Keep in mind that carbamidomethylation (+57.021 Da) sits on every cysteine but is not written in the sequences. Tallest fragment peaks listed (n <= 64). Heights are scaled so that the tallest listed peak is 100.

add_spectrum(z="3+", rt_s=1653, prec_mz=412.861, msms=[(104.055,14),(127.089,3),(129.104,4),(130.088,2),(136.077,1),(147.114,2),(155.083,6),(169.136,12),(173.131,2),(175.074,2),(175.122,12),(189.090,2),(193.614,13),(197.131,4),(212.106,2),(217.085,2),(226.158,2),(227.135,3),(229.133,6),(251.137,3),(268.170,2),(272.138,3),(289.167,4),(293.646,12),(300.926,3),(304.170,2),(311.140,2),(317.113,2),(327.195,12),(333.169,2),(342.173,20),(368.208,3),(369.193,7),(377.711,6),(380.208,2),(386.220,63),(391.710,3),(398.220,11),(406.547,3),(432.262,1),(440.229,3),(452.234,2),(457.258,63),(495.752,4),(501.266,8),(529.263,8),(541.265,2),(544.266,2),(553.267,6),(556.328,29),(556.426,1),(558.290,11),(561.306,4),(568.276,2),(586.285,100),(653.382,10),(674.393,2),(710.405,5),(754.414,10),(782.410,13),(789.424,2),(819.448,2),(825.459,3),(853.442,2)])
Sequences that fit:
  MDSNDIEKER - high
PTMs: none
Calculated mass: 1235.5452 Da
Matched intensity: 9%
Bonds covered: 8 of 9
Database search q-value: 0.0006
Observed mass: 1235.561 Da
Specificity: one end was not made by the enzyme
Order taken from the database: K8-E9
Matched peaks:
104.055	Imm-M
175.122	y1
553.267	y9^2
495.752	y8^2
561.306	y4
544.266	y9-18^2
674.393	y5
452.234	y7^2
789.424	y6
432.262	y3

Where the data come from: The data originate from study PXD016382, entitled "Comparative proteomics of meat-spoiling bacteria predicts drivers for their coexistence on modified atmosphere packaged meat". Sample details: material: bacterial cells; medium: meat simulation medium; time: exponential growth phase. Digested with trypsin. Mass spectrometer: Q Exactive HF-X. Fragmentation method: HCD.